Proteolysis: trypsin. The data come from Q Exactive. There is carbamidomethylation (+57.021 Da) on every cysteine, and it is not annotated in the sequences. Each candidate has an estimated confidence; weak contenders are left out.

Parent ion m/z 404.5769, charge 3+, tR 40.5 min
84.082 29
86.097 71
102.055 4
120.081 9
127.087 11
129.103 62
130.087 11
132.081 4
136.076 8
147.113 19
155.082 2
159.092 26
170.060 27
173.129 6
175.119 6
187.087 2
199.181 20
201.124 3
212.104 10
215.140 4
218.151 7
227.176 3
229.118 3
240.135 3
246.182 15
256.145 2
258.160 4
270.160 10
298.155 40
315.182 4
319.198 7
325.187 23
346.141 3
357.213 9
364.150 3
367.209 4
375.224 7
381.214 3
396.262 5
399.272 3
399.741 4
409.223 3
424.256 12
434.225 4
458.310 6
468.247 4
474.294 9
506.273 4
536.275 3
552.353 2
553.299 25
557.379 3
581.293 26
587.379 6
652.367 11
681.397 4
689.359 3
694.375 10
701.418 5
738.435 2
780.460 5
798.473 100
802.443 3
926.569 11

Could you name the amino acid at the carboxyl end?
It is lysine (K).

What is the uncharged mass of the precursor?
By the relation M = (m/z − 1.00728) × 3, M is 1210.709 Da.

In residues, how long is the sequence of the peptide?
10 residues in total.

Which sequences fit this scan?
VWKPNLVEVK
How sure: very strong

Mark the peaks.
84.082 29 imm K-NH3
86.097 71 imm L/I
102.055 4 imm E
120.081 9 none
127.087 11 none
129.103 62 y1-H2O+
130.087 11 y1-NH3+
132.081 4 none
136.076 8 none
147.113 19 y1+
155.082 2 none
159.092 26 imm W
170.060 27 none
173.129 6 none
175.119 6 none
187.087 2 none
199.181 20 none
201.124 3 internal-VE-CO
212.104 10 internal-PN
215.140 4 none
218.151 7 none
227.176 3 none
229.118 3 internal-VE
240.135 3 none
246.182 15 y2+
256.145 2 none
258.160 4 a2+
270.160 10 none
298.155 40 none
315.182 4 internal-WK
319.198 7 none
325.187 23 internal-PNL
346.141 3 none
357.213 9 y3-H2O+
364.150 3 none
367.209 4 none
375.224 7 y3+
381.214 3 none
396.262 5 none
399.272 3 none
399.741 4 y7++
409.223 3 none
424.256 12 internal-PNLV
434.225 4 none
458.310 6 none
468.247 4 none
474.294 9 y4+
506.273 4 none
536.275 3 none
552.353 2 none
553.299 25 internal-PNLVE
557.379 3 none
581.293 26 none
587.379 6 y5+
652.367 11 internal-PNLVEV
681.397 4 none
689.359 3 none
694.375 10 none
701.418 5 y6+
738.435 2 b6+
780.460 5 y7-H2O+
798.473 100 y7+
802.443 3 none
926.569 11 y8+